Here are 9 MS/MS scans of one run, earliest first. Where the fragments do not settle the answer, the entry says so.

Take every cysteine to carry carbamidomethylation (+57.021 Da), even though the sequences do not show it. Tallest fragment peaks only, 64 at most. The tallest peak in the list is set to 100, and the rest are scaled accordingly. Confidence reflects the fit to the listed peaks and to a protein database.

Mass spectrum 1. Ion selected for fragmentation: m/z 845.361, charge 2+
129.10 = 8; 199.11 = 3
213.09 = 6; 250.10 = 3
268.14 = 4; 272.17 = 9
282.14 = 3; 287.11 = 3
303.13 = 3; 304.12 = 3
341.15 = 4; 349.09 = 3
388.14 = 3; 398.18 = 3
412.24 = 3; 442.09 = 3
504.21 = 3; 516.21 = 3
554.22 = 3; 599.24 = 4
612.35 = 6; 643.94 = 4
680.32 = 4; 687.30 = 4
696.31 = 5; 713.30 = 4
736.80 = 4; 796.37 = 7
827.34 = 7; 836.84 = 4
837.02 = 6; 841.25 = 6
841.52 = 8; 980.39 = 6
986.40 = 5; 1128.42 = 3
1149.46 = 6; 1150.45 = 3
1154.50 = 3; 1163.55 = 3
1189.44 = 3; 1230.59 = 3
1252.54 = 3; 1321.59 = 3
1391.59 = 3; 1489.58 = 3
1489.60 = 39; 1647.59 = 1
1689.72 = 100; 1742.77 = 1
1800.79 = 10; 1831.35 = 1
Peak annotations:
  272.17 y2
  986.40 y8
  1149.46 y9
  1489.60 y12
  980.39 b8
  412.24 y4-H3PO4
  612.35 y6-H3PO4
  696.31 y12-H3PO4 2+
  736.80 y12-NH3 2+
  687.30 b6-NH3
  796.37 p-H3PO4 2+
  836.84 p-NH3 2+
  1689.72 p
  504.21 int. PDQY
Top candidate: VTPDQYM(+15.99)ESLAS(+79.97)PR - fairly high; VTPDQYM(+15.99)ES(+79.97)LASPR - very low
Same sequence; the site is what is uncertain.
Calculated mass: 1688.7117 Da
Bond coverage: 5 of 13

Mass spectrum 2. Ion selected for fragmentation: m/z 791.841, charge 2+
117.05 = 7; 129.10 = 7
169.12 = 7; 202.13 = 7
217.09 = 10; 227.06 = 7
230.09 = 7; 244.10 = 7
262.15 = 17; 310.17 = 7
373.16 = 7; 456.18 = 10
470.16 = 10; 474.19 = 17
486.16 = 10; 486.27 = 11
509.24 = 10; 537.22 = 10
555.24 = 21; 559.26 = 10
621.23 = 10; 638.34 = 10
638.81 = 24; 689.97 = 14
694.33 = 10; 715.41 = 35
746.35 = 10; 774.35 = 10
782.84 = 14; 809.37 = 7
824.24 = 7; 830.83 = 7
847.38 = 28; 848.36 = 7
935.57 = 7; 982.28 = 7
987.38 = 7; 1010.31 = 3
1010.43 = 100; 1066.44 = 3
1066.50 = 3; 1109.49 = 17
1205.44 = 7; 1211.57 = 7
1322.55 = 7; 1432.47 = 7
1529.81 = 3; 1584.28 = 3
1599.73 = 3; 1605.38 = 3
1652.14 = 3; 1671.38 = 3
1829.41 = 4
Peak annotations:
  262.15 y2
  847.38 y6
  1010.43 y7
  1109.49 y8
  474.19 b4
  486.27 y4-NH3
  227.06 b2-H2O
  456.18 b4-H2O
  555.24 b5-H2O
  782.84 p-H2O 2+
  621.23 int. YTY(+79.97)I
Top candidate: EDQTVYTY(+79.97)IQSR - fairly high
Calculated mass: 1581.6712 Da
Bond coverage: 4 of 11

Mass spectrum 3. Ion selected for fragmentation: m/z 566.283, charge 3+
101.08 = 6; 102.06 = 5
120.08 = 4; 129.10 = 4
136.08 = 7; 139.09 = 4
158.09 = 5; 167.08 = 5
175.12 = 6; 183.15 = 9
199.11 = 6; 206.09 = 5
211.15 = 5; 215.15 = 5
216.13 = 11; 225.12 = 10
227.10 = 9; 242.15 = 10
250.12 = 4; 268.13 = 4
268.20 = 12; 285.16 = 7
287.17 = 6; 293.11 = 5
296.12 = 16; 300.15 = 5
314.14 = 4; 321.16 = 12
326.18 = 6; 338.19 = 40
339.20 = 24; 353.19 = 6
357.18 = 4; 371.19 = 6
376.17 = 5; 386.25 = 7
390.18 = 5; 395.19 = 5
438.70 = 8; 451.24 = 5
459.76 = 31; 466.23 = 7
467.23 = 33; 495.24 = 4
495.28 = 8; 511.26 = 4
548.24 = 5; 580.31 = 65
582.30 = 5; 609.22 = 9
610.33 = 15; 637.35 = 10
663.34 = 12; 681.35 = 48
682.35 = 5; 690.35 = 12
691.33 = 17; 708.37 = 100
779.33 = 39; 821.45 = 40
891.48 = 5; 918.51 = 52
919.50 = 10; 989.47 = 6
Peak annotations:
  338.19 y2
  467.23 y3
  580.31 y4
  708.37 y5
  821.45 y6
  918.51 y7
  459.76 y7 2+
  495.28 y8 2+
  216.13 b2
  609.22 b5
  779.33 b7
  390.18 b7 2+
  438.70 b8 2+
  989.47 b9
  495.24 b9 2+
  158.09 y1-NH3
  321.16 y2-NH3
  690.35 y5-H2O
  691.33 y5-NH3
  451.24 y7-NH3 2+
  199.11 b2-NH3
  285.16 b3-H3PO4
  610.33 b6-H3PO4
  681.35 b7-H3PO4
  891.48 b9-H3PO4
  227.10 int. PE
  293.11 int. EY
  339.20 int. PLQ
  371.19 int. QLE
  136.08 imm(Y)
Top candidate: SKS(+79.97)PEVAPLQLEYR - fairly high
Calculated mass: 1695.8233 Da
Bond coverage: 9 of 13

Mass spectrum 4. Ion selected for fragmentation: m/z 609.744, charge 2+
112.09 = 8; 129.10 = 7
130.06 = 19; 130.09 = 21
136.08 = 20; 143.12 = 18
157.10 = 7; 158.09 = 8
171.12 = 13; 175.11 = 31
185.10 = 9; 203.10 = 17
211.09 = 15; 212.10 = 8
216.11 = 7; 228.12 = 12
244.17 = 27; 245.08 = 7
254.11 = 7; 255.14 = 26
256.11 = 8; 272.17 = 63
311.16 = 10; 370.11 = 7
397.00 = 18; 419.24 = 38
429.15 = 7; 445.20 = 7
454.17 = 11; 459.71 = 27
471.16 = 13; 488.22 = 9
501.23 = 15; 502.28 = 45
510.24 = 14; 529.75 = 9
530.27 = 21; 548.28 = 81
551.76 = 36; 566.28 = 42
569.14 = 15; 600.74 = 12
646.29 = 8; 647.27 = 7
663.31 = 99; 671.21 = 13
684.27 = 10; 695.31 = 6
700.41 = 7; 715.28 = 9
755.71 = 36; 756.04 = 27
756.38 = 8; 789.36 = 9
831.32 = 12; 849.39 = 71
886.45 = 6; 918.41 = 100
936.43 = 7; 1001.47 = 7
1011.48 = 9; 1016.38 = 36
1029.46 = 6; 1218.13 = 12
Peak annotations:
  272.17 y2
  419.24 y3
  548.28 y4
  663.31 y5
  849.39 y6
  1016.38 y7
  203.10 b2
  671.21 b5
  158.09 y1-NH3
  255.14 y2-NH3
  530.27 y4-H2O
  646.29 y5-NH3
  918.41 y7-H3PO4
  459.71 y7-H3PO4 2+
  510.24 y8-H3PO4 2+
  175.11 a2
  600.74 p-H2O 2+
  245.08 int. DE
  112.09 imm(R-NH3)
Top candidate: TTS(+79.97)WDEFPR - high
Calculated mass: 1217.4754 Da
Bond coverage: 6 of 8

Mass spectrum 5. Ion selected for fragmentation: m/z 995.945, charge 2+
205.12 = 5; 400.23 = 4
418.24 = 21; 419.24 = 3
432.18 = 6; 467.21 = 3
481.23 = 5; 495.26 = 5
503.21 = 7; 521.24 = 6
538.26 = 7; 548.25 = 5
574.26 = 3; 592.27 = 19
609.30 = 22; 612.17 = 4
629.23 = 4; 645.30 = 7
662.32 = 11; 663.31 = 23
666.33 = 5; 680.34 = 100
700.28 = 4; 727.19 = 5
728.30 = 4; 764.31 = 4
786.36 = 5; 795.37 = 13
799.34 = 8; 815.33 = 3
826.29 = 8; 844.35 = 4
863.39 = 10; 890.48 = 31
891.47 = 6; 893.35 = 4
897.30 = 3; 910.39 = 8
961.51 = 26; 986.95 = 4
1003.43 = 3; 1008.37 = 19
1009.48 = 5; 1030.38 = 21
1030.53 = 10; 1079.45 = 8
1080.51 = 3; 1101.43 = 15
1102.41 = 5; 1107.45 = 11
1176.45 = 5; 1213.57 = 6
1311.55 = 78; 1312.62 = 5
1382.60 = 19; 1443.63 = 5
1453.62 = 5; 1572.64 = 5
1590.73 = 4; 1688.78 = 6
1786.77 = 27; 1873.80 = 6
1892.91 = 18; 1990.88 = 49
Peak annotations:
  205.12 y2
  548.25 y5
  863.39 y8
  1030.38 y9
  1101.43 y10
  1311.55 y12
  1382.60 y13
  1453.62 y14
  538.26 b6
  609.30 b7
  680.34 b8
  890.48 b10
  961.51 b11
  1443.63 b15
  1786.77 b18
  1873.80 b19
  1003.43 y10-H3PO4
  1213.57 y12-H3PO4
  521.24 b6-NH3
  592.27 b7-NH3
  662.32 b8-H2O
  663.31 b8-NH3
  1030.53 b12-H3PO4
  1688.78 b18-H3PO4
  986.95 p-H2O 2+
  1990.88 p
  495.26 int. PPSAAA
Top candidate: QGPPSAAAPIAS(+79.97)PM(+15.99)AEDVSV - fairly high
Calculated mass: 1989.8755 Da
Bond coverage: 9 of 19

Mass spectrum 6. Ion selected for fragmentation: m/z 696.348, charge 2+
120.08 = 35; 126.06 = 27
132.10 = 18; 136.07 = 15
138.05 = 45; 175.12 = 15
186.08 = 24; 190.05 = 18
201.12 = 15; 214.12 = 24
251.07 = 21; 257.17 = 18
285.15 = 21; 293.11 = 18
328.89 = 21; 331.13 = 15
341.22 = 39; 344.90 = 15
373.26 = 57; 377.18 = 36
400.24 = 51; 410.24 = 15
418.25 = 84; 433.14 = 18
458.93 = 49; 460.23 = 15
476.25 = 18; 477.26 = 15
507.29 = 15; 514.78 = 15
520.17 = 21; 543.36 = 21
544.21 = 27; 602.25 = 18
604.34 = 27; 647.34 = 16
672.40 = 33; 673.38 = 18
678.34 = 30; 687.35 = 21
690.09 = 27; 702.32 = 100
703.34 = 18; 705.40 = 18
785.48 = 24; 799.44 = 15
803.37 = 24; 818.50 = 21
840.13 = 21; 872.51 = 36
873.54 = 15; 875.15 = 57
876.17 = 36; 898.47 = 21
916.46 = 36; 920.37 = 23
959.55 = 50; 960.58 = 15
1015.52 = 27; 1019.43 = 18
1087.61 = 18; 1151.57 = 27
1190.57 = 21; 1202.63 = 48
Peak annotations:
  175.12 y1
  373.26 y3
  543.36 y5
  672.40 y6
  785.48 y7
  872.51 y8
  959.55 y9
  1087.61 y10
  1202.63 y11
  190.05 b1
  433.14 b3
  520.17 b4
  920.37 b8
  1019.43 b9
  687.35 p-H2O 2+
  331.13 int. DQS
Top candidate: (+42.01)-M(+15.99)DQSSLEAVVVR - high
Calculated mass: 1390.6762 Da
Bond coverage: 10 of 11

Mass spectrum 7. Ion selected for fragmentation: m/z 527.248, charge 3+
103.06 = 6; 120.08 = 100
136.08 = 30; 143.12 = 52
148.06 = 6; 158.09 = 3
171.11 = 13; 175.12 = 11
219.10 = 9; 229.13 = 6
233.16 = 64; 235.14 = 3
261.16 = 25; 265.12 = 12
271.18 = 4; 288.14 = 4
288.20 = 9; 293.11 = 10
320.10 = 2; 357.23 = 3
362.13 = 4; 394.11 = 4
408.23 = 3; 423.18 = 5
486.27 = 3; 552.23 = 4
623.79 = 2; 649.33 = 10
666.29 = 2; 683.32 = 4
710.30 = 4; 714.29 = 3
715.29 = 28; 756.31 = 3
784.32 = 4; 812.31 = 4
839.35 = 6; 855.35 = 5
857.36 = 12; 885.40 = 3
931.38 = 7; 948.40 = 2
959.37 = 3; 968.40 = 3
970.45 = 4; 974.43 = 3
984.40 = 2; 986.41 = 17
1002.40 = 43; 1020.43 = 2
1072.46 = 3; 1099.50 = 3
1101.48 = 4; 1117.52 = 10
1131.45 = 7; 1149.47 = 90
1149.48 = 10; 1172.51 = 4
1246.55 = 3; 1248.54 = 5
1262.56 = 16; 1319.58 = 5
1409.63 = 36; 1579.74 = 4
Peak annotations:
  261.16 y2
  408.23 y3
  855.35 b7
  1002.40 b8
  1101.48 b9
  1172.51 b10
  1319.58 b11
  984.40 b8-H2O
  1579.74 p
  120.08 imm(F)
Top candidate: VHHRAS(+79.97)SM(+15.99)VAFNK - very low; VHHRASS(+79.97)M(+15.99)VAFNK - very low
Same sequence; the site is what is uncertain.

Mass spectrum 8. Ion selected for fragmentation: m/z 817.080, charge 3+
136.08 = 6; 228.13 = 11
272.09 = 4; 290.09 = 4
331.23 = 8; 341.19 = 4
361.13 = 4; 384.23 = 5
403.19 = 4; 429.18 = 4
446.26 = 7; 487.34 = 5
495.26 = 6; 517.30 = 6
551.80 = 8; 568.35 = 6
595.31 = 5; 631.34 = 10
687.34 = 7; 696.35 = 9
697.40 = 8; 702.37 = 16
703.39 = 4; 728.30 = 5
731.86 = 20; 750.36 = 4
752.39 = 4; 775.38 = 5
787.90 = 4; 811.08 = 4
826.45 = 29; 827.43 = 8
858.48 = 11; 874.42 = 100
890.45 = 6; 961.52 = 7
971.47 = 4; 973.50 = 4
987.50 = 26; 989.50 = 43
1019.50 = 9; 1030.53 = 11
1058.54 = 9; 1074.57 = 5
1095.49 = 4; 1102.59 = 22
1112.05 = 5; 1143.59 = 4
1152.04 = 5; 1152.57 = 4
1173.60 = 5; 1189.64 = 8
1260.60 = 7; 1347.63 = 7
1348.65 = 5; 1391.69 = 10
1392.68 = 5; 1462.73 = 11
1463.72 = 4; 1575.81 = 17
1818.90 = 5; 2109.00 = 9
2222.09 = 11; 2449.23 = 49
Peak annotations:
  331.23 y3
  446.26 y4
  517.30 y5
  631.34 y6
  702.37 y7
  874.42 y9
  987.50 y10
  1058.54 y11
  1260.60 y13
  1347.63 y14
  384.23 b3
  568.35 b5
  697.40 b6
  826.45 b7
  989.50 b8
  495.26 b8 2+
  1102.59 b9
  551.80 b9 2+
  1189.64 b10
  595.31 b10 2+
  1391.69 b12
  696.35 b12 2+
  1462.73 b13
  731.86 b13 2+
  1575.81 b14
  1818.90 b17
  1152.04 b22 2+
  687.34 b12-H2O 2+
  811.08 p-H2O 3+
  2449.23 p
  228.13 int. VQ
  136.08 imm(Y)
Top candidate: RVQLAEEYLSSDALGDANADAIK - high
Calculated mass: 2448.2132 Da
Bond coverage: 16 of 22

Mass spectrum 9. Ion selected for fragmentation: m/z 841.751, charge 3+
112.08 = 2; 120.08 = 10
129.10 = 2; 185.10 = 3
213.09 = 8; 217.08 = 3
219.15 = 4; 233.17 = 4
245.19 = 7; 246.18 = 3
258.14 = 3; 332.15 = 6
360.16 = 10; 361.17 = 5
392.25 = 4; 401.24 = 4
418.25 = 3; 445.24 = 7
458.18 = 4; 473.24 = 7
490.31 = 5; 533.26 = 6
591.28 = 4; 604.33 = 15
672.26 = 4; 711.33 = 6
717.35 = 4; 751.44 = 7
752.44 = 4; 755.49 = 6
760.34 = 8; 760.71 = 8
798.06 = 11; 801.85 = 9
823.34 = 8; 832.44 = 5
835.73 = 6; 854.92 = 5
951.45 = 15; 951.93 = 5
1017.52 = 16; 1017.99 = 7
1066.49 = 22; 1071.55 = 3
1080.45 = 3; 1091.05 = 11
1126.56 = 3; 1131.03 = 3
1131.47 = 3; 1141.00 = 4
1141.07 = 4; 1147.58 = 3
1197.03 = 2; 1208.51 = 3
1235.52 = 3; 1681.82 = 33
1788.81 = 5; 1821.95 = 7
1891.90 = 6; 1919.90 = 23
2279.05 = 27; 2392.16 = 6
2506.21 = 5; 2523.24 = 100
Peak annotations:
  245.19 y2
  392.25 y3
  604.33 y5
  760.71 y21 3+
  1919.90 b18
  1066.49 b20 2+
  2279.05 b21
  2392.16 b22
  751.44 b7-H2O
  1788.81 b17-H2O
  854.92 b17-H3PO4 2+
  1821.95 b18-H3PO4
  951.45 b18-H2O 2+
  951.93 b18-NH3 2+
  1017.52 b20-H3PO4 2+
  1091.05 b21-H3PO4 2+
  1131.03 b21-H2O 2+
  1147.58 b22-H3PO4 2+
  1891.90 a18
  258.14 int. GSI
  360.16 int. PDF
  120.08 imm(F)
Top candidate: SRRPGKSPVSNSQNS(+79.97)GSIPDFLL - very low; SRRPGKSPVSNS(+79.97)QNSGSIPDFLL - very low; SRRPGKSPVSNSQNSGS(+79.97)IPDFLL - very low; SRRPGKS(+79.97)PVSNSQNSGSIPDFLL - very low
Same sequence; the site is what is uncertain.

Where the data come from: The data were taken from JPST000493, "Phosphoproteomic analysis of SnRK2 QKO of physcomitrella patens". The study looks for phosphoproteins that act downstream of SnRK2 protein kinases in abscisic acid (ABA) signalling in the moss Physcomitrella patens. Phosphoproteomes of a SnRK2 quadruple knockout mutant were measured by label-free LC-MS/MS, presumably alongside wild type. Sample details: organism: Physcomitrella patens. Digestion protease: trypsin. Note that the instrument was TripleTOF 5600.